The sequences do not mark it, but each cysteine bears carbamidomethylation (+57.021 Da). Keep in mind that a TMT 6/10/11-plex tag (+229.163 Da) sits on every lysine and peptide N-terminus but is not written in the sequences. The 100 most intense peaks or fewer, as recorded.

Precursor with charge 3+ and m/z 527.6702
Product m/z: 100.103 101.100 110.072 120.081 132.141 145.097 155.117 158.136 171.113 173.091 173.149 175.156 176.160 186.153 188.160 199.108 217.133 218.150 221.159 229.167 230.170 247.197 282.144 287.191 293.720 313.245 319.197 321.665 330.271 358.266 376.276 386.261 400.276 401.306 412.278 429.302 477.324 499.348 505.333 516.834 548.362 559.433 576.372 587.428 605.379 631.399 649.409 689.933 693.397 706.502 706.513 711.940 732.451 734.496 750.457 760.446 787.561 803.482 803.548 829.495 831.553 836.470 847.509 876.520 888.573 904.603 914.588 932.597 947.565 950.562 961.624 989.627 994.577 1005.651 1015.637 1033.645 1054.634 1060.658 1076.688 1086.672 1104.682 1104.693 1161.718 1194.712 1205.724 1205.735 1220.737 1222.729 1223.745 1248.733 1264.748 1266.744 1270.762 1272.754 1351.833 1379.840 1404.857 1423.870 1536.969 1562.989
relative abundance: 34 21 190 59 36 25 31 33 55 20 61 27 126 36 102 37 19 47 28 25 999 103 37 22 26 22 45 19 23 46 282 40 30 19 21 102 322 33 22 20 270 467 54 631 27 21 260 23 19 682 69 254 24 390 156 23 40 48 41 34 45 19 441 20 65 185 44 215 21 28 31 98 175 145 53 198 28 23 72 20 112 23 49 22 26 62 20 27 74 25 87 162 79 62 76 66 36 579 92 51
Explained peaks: y1 (376.276), y2 (477.324), y3 (548.362), y4 (649.409), y5 (750.457), y6 (847.509), y7 (994.577), b1 (587.428), b2 (734.496), b3 (831.553), b4 (932.597), b5 (1033.645), b6 (1104.682), b7 (1205.724), y1-H2O (358.266), y4-H2O (631.399), y5-H2O (732.451), y6-H2O (829.495), b4-H2O (914.588), b5-H2O (1015.637), b6-H2O (1086.672), a1 (559.433), a2 (706.502), a3 (803.548), a4 (904.603), a5 (1005.651), a6 (1076.688), int TA-CO (145.097), int PT-CO (171.113), int TA (173.091), int PT (199.108), imm F (120.081), whole tag (230.170)
Likeliest peptide: KFPTTATK - 0.99
Mods: only the fixed ones | Calculated mass: 1579.9906 Da | Error: -1.2 ppm | Source protein: Protein phosphatase 1 regulatory subunit 12A (PPP1R12A, O14974) | Position in protein: 413-420 | Precursor neutral mass: 1579.989 Da | Order taken from the database: none

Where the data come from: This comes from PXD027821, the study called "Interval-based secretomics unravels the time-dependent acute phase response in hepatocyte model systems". Material from Homo sapiens was analysed. Experimental condition: material: secretome (cell culture supernatant). Digestion was done with trypsin. Data were collected on Q Exactive.